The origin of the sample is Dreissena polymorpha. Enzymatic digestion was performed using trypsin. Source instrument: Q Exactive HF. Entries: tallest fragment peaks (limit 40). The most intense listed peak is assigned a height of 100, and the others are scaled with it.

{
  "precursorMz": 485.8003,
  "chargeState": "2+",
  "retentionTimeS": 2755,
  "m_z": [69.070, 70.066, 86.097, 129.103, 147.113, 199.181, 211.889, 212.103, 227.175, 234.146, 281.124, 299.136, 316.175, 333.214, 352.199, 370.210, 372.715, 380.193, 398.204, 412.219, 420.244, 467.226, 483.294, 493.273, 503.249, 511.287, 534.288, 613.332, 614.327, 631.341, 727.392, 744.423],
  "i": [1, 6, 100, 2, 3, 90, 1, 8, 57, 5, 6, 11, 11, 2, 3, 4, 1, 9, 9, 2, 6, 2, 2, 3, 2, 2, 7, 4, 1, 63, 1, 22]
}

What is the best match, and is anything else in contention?
LIIPNSVSK (0.99)

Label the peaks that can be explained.
m/z 70.066: imm P
m/z 86.097: imm L/I
m/z 129.103: y_1-H2O+
m/z 147.113: y_1+
m/z 199.181: a_2+
m/z 212.103: internal-PN
m/z 227.175: b_2+
m/z 234.146: y_2+
m/z 281.124: internal-PNS-H2O
m/z 299.136: internal-PNS
m/z 316.175: y_6++
m/z 333.214: y_3+
m/z 372.715: y_7++
m/z 398.204: internal-PNSV
m/z 412.219: internal-IPNS
m/z 420.244: y_4+
m/z 534.288: y_5+
m/z 613.332: y_6-H2O+
m/z 631.341: y_6+
m/z 727.392: y_7-NH3+
m/z 744.423: y_7+

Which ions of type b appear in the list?
b2.

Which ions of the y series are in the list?
y1, y2, y3, y4, y5, y6 and y7.

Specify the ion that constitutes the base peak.
mz=86.097; ion=imm L/I; description=the immonium ion of leucine or isoleucine